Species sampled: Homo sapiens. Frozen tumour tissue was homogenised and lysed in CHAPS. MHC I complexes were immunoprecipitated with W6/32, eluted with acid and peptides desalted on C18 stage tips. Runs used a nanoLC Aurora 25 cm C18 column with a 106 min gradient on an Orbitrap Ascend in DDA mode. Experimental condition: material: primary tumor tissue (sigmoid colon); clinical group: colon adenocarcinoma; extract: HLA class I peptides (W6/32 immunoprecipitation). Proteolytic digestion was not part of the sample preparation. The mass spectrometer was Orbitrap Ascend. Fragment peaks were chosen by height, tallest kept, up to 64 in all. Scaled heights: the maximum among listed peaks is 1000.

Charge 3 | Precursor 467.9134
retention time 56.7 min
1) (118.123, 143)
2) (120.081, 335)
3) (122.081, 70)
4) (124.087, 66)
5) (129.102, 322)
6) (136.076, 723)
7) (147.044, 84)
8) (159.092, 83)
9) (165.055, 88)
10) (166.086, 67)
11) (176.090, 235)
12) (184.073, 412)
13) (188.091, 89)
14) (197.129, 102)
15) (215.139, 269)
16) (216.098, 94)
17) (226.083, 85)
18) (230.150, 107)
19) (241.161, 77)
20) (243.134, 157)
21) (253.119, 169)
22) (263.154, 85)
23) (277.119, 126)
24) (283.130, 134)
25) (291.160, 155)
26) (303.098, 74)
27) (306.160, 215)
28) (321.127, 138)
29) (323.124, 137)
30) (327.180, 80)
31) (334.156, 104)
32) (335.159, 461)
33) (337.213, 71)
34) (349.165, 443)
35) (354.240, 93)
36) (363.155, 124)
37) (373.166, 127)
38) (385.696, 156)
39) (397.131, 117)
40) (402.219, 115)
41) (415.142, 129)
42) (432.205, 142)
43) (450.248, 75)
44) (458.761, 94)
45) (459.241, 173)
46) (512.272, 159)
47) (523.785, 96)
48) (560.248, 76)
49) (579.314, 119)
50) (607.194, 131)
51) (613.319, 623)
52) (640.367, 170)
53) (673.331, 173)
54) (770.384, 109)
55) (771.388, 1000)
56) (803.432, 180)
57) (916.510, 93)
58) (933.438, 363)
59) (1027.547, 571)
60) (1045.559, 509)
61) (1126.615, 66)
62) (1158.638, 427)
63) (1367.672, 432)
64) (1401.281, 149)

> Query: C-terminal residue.
Y, tyrosine.

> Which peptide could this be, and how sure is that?
* NELELYKTKTY - confident

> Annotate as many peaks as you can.
136.076,immonium Y
216.098,a2
226.083,b2-18
283.130,y2
402.219,y6^2
450.248,y7-17^2
458.761,y7^2
512.272,y4
640.367,y5
803.432,y6
916.510,y7
1027.547,y8-18
1045.559,y8
1158.638,y9

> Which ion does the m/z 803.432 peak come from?
The peak at m/z 803.432 is the ion y6, which here means the last 6 residues (YKTKTY), charge 1+.

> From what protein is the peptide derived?
Solute carrier family 12 member 2 (SLC12A2, P55011), residues 1137 to 1147.